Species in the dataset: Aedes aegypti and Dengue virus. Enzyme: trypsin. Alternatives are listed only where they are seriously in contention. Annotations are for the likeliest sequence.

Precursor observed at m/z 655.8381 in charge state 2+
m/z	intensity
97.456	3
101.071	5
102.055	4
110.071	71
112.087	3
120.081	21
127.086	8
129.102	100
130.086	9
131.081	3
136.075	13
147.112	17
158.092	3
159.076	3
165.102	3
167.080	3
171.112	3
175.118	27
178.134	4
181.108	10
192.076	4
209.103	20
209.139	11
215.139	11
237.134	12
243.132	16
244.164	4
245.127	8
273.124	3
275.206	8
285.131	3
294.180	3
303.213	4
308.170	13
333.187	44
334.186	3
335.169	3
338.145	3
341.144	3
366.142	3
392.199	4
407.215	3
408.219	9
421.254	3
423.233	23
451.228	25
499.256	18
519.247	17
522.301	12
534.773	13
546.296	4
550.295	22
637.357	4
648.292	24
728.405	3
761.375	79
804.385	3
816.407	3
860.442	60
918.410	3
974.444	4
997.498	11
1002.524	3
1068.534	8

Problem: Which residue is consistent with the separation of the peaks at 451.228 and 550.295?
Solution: Gap of 99.067 observed, consistent with residue mass 99.068 for valine (V).

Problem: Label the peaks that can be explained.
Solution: 761.375 = y7, 110.071 = imm(H), 860.442 = y8, 333.187 = y3, 175.118 = y1, 451.228 = b4, 648.292 = y6, 423.233 = a4, 550.295 = b5, 209.103 = AH internal, 499.256 = y9++, 519.247 = y5, 243.132 = b2, 308.170 = AHV internal, 534.773 = y10++, 237.134 = HV internal, 522.301 = a5, 209.139 = HV-CO internal, 215.139 = a2, 997.498 = y9, 181.108 = AH-CO internal, 1068.534 = y10, 102.055 = imm(E), 338.145 = EAH internal, 421.254 = AHVL internal, 158.092 = y1-NH3, 159.076 = GT internal, 112.087 = imm(R-NH3), 131.081 = GT-CO internal

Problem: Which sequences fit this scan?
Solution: LEAHVLEADGTR [99%]

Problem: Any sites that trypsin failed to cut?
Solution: No missed sites.

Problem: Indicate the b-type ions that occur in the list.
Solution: b2, b4 and b5.

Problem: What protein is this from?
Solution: ER membrane protein complex subunit 10 (AaeL_AAEL005141, A0A1S4F9S7, Aedes aegypti), residues 87 to 98.

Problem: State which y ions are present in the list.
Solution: y1, y3, y5, y6, y7, y8, y9 and y10.